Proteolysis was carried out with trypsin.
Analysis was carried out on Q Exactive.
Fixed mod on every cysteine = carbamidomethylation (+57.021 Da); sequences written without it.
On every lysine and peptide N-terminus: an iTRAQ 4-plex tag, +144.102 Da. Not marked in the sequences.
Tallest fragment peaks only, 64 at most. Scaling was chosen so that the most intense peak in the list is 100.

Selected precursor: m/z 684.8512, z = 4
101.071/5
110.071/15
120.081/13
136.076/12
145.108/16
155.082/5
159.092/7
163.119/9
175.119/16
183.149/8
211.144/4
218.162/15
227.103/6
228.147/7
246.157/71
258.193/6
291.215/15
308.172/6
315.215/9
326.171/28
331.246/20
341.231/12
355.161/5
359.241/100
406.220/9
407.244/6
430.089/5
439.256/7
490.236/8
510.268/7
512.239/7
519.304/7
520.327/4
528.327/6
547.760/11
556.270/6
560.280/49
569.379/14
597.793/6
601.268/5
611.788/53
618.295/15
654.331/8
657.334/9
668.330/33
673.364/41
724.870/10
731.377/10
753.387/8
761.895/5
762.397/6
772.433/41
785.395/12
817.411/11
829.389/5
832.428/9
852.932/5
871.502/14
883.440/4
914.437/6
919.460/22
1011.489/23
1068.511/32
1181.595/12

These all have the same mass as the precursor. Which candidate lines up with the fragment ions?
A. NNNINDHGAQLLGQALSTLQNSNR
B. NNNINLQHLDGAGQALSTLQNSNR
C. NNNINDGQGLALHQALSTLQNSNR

Choose A, NNNINDHGAQLLGQALSTLQNSNR. Matched b and y ions stand at 15 for A, 10 for B and 10 for C.

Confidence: 99%
Annotated peaks: immonium Q (101.071), immonium H (110.071), intact tag (145.108), y1 (175.119), y4 (490.236), b8^2 (512.239), b9^2 (547.760), y5-NH3 (601.268), b10^2 (611.788), y5 (618.295), b11^2 (668.330), b12^2 (724.870), y6 (731.377), b13^2 (753.387), b14^2 (817.411), b6 (829.389), y7 (832.428), b15^2 (852.932), y8 (919.460)